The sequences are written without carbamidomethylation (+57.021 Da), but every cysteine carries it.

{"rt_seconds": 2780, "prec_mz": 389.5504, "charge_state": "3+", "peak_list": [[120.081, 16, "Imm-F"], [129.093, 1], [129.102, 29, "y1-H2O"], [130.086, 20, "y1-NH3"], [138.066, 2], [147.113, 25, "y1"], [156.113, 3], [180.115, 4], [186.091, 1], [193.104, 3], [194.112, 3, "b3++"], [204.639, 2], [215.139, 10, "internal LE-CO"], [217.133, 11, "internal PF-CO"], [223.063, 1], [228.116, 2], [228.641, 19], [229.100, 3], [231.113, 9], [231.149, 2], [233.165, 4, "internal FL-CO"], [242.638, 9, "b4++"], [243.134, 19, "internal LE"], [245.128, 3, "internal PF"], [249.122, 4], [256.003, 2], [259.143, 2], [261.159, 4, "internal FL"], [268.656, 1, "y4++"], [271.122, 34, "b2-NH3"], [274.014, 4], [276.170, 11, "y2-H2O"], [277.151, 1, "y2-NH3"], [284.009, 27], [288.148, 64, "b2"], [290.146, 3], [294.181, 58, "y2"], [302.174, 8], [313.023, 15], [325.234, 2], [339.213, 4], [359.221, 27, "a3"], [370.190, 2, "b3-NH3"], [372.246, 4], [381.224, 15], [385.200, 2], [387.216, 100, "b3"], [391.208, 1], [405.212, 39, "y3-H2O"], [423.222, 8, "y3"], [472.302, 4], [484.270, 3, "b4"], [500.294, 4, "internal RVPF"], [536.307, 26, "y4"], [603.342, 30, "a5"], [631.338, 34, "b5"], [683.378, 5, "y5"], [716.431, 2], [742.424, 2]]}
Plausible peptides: {"MRVPFLEFK": "99%"}
Mods: none
Formula: C56H87N13O12S
Precursor neutral mass: 1165.629 Da
Order not fixed by the main ion series: M1-R2

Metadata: The sample material stems from Homo sapiens. Note that fragmentation was by HCD.